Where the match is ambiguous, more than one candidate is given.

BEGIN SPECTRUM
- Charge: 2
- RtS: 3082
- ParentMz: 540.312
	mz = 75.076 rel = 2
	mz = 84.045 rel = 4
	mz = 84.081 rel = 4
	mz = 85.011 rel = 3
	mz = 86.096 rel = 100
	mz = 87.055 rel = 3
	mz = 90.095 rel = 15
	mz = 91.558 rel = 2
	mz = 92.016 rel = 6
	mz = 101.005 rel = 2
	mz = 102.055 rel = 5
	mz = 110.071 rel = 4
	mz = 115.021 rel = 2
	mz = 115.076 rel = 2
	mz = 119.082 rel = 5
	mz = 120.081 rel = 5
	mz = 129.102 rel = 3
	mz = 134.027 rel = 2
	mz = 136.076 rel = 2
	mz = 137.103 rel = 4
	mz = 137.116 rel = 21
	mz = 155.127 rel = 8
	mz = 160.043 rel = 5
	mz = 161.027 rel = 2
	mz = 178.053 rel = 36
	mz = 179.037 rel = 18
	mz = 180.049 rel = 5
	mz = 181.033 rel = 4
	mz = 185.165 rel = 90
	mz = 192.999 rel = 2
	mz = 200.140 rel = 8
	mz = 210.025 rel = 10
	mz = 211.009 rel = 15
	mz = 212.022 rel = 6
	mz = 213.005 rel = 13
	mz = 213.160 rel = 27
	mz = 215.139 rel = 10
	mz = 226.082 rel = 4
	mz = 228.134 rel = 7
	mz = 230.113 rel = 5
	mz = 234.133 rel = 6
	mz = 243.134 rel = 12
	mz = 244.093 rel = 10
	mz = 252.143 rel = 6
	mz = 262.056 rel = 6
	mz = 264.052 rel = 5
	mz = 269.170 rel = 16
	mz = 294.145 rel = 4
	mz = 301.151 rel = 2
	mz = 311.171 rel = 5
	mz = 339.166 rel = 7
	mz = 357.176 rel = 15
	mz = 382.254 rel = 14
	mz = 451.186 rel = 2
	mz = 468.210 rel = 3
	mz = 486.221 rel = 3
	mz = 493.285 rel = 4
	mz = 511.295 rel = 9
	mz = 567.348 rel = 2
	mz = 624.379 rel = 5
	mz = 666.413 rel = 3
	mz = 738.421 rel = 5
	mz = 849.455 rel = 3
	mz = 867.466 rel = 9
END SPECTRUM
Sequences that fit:
  VLENIELNK(+8.01) | 0.99
PTMs: a heavy SILAC label on K9
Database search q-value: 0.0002
Observed mass: 1078.609 Da
Stretches of unproven order: V1-L2
Annotation:
| m/z | ion |
|---|---|
| 86.096 | Imm-L/I |
| 185.165 | a2 |
| 213.160 | b2 |
| 137.116 | y1-H2O |
| 269.170 | y2 |
| 357.176 | int(LEN) |
| 382.254 | y3 |
| 243.134 | int(LE) |
| 244.093 | int(EN) |
| 215.139 | int(LE-CO) |
| 511.295 | y4 |
| 867.466 | y7 |
| 155.127 | y1 |
| 200.140 | int(NI-CO) |
| 228.134 | int(NI) |
| 339.166 | int(LEN-H2O) |
| 252.143 | y2-NH3 |
| 102.055 | Imm-E |
| 738.421 | y6 |
| 624.379 | y5 |
| 493.285 | y4-H2O |
| 84.045 | Imm-E-H2O |
| 226.082 | int(EN-H2O) |
| 486.221 | int(ENIE) |
| 87.055 | Imm-N |
| 849.455 | y7-H2O |

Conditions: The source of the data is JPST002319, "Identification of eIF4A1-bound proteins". Sample: Homo sapiens. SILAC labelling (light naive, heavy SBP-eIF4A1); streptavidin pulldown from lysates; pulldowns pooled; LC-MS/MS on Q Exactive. Sample conditions: strain: HEK293; material: cells; extract: streptavidin pulldown; silac mix: light naive cells vs heavy SBP-tagged eIF4A1-expressing cells. Proteins were proteolysed with trypsin. Note that the instrument was Q Exactive.